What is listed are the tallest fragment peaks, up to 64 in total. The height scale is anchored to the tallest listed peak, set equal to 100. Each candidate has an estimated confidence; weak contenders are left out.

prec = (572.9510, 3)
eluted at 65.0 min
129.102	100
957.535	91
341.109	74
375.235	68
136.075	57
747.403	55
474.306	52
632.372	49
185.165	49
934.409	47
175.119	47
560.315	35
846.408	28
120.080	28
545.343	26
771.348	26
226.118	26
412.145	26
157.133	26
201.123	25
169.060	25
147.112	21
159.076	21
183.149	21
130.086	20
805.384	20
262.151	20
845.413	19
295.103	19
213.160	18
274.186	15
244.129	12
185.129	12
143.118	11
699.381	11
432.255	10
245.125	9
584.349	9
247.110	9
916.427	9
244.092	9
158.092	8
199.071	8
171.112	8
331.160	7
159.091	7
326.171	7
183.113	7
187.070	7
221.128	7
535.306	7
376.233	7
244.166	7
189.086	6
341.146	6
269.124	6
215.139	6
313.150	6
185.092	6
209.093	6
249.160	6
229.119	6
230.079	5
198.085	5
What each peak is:
957.535  y9
341.109  b4-H2O
375.235  y3
747.403  y7
474.306  y4
632.372  y6
185.165  int(VL-CO)
175.119  y1
545.343  y5
412.145  b5-H2O
201.123  int(LS)
169.060  b2-H2O
159.076  a2
262.151  y2
213.160  int(VL)
244.129  int(DK)
143.118  int(AV-CO)
245.125  y2-NH3
244.092  b3
158.092  y1-NH3
171.112  int(AV)
331.160  int(SDK)
326.171  int(PID)
183.113  int(LS-H2O)
187.070  b2
313.150  int(SDK-H2O)
229.119  int(ID)
230.079  int(GGD)
Sequences that fit:
1) EGGDASDKPIDSAVLSR | confident
Modifications: none | Chemical formula: C70H117N21O29 | Calculated monoisotopic mass: 1715.8326 Da | Precursor error: -0.8 ppm | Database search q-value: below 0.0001

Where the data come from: The sample is from Glycine max. The sample: material: leaf; setting: growth chamber, vermiculite; time: 28 days after planting. Proteins were cut into peptides with trypsin. Spectrometer: Q Exactive HF.